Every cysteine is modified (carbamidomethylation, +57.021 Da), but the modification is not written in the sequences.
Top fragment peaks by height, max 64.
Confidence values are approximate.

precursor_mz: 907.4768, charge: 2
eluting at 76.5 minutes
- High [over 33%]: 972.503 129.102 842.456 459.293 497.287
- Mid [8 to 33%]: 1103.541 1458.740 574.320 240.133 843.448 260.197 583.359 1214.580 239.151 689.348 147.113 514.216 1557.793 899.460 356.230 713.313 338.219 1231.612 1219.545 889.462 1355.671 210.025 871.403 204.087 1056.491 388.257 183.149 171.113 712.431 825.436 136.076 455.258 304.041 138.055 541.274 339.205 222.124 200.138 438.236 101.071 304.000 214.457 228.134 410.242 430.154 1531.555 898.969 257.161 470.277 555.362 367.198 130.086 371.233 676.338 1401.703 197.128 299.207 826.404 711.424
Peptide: KQVGGIQMPSVN[+0.9840]DAQIK, high
Modifications: deamidation on N12
Molecular formula: C77H132N22O26S
Share of listed intensity explained: 67%
Bonds covered: 13 of 16
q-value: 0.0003
Precursor neutral mass: 1812.939 Da
Order not shown by the fragments: K1-Q2, P9-V11
Assigned peaks: 972.503 = y9, 129.102 = y1-H2O, 842.456 = b8, 459.293 = y4, 1103.541 = y10, 1458.740 = y14, 574.320 = y5, 240.133 = b2-NH3, 260.197 = y2, 583.359 = b6, 1214.580 = y11-NH3, 239.151 = b2-H2O, 689.348 = y6, 147.113 = y1, 514.216 = internal PSVN[+0.9840]D, 1557.793 = y15, 356.230 = b3, 338.219 = b3-H2O, 1231.612 = y11, 1355.671 = b13, 388.257 = y3, 171.113 = internal GI, 825.436 = b8-NH3, 339.205 = b3-NH3, 200.138 = internal QV-CO, 101.071 = Imm-Q, 228.134 = internal QV, 898.969 = precursor-NH3²⁺, 257.161 = b2, 470.277 = b5, 555.362 = a6, 130.086 = y1-NH3, 371.233 = y3-NH3, 1401.703 = y13, 711.424 = b7

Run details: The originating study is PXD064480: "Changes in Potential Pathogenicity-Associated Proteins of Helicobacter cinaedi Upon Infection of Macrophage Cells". The sample was obtained from Helicobacter cinaedi CCUG 18818 = ATCC BAA-847. Recorded for this sample: strain: ATCC BAA-847. The peptides come from proteins digested with trypsin. Acquired on Q Exactive HF.